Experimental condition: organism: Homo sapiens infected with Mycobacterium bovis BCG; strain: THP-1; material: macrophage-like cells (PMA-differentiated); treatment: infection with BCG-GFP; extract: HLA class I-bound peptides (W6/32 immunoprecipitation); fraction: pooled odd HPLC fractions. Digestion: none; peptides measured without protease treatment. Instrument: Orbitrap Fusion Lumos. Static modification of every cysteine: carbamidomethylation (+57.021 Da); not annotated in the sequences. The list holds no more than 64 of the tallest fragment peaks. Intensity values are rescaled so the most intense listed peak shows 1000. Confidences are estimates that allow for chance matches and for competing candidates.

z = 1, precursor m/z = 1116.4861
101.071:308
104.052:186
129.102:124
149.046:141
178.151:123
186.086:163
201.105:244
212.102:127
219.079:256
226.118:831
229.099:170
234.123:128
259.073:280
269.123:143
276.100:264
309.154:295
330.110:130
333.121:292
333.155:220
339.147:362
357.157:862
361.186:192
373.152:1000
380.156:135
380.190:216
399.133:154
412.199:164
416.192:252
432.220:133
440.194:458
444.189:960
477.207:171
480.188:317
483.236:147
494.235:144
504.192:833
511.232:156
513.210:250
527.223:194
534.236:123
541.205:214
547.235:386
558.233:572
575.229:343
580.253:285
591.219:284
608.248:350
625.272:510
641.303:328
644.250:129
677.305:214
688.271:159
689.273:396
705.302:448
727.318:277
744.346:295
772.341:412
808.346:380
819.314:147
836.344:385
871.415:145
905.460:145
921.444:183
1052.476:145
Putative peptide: MPQM(ox)ANFVY
Match probability: 0.99
Calculated mass: 1115.4780 Da
Mass error: +0.7 ppm
Intensity explained: 35%
Cleavages seen: 6 of 8
Measured neutral mass: 1115.479 Da
Order taken from the database: M1-P2, V8-Y9
Fragment ions:
101.07,immonium Q
104.05,immonium M
201.11,a2
229.10,b2
357.16,b3
440.19,b4-CH4SO
504.19,b4
511.23,b5-CH4SO
547.24,a5
575.23,b5
625.27,b6-CH4SO
689.27,b6
772.34,b7-CH4SO
808.35,a7
819.31,b7-NH3
836.34,b7
871.42,b8-CH4SO
921.44,y8-CH4SO
1052.48,precursor-CH4SO